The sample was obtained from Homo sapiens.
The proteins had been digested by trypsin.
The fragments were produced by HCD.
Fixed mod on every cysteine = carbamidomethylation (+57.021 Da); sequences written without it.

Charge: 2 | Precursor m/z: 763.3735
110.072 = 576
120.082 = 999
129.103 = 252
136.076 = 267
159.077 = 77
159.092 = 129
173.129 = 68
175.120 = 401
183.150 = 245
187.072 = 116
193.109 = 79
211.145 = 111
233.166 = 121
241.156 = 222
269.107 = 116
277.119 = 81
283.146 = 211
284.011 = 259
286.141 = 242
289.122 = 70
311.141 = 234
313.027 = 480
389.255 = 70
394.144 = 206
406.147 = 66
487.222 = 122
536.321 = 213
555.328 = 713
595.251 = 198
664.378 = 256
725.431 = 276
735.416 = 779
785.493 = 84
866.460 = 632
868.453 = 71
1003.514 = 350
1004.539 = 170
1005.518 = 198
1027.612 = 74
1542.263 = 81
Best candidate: M(+15.99)DFIHMAQFLTR
Confidence: 99%
Modified residues: oxidation on M1
Chemical formula: C68H104N18O18S2
Calculated mass: 1524.7217 Da
Precursor error: +7.0 ppm
Share of listed intensity explained: 44%
From protein: TBC1 domain family member 14 (TBC1D14, Q9P2M4)
Species: Homo sapiens
Order not shown by the fragments: M1-I4, L10-T11
Fragment ions:
imm H	110.07
imm F	120.08
y(1)	175.12
internal HM	269.11
y(3)	389.26
y(4)	536.32
y(5)	664.38
y(6)	735.42
y(7)	866.46
y(8)	1003.51